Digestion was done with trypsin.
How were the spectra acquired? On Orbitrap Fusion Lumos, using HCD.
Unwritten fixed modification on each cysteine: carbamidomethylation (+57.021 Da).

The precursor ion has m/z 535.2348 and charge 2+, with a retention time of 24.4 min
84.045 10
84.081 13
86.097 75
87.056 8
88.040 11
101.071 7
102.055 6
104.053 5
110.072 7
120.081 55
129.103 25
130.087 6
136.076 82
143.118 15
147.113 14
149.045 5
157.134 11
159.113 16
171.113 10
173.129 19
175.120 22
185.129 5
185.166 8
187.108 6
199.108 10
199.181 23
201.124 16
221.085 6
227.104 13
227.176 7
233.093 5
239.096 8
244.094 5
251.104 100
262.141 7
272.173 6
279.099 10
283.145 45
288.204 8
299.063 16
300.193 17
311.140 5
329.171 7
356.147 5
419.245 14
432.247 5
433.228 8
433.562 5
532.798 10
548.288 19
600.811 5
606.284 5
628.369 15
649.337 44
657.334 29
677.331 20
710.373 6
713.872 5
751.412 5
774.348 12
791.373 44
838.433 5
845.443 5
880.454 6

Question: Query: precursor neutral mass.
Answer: 1068.455 Da, the result of (m/z minus 1.00728) times 2.

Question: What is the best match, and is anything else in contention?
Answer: DYNEEMLR (confidence 99%)

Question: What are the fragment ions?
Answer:
immonium E-H2O	84.05
immonium L/I	86.10
immonium N	87.06
a1	88.04
immonium E	102.06
immonium M	104.05
immonium Y	136.08
y1	175.12
int NE	244.09
a2	251.10
b2	279.10
y2	288.20
y3	419.25
y4	548.29
y5	677.33
y6-NH3	774.35
y6	791.37

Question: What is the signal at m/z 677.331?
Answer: mz=677.331; ion=y5; description=the last 5 residues (EEMLR), charge 1+

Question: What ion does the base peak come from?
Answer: Identity of m/z 251.104: a2 - the first 2 residues (DY), charge 1+, minus CO.